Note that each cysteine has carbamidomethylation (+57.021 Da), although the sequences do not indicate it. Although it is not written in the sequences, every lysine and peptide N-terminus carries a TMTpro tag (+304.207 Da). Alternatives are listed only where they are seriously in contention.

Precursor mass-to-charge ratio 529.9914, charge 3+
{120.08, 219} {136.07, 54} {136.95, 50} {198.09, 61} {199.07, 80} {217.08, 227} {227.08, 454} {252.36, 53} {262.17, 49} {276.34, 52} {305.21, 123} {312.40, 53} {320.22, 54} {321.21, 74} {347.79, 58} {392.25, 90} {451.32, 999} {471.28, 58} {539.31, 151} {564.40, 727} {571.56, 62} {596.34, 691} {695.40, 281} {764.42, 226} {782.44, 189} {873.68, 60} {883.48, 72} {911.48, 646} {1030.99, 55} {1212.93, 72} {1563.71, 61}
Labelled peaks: 451.32 y1+ +K | 564.40 y2+ +L | 392.25 b1+ +S | 539.31 b2+ +F | 596.34 b3+ +G | 695.40 b4+ +V | 782.44 b5+ +S | 911.48 b6+ +E | 764.42 b5-H2O+ | 883.48 a6+ | 199.07 internal SE-H2O | 217.08 internal SE | 120.08 imm(F) | 305.21 cleaved tag
Top candidate: SFGVSELLK
Certainty: 99%
PTMs: only the fixed ones
Formula: C61[13C]14H124N12[15N]4O20
Theoretical neutral mass: 1586.9529 Da
Bond coverage: 8 of 8
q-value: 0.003
Protein match: Protein kinase C gamma type (Prkcg, P63319)
Residues: 260-268
Order taken from the database: none

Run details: The biological material was derived from Rattus norvegicus. The sample: material: primary neurons. The protease here was trypsin. For these measurements the instrument was Orbitrap Exploris 480. Fragment peaks have been charge-reduced to 1+ wherever their charge could be determined.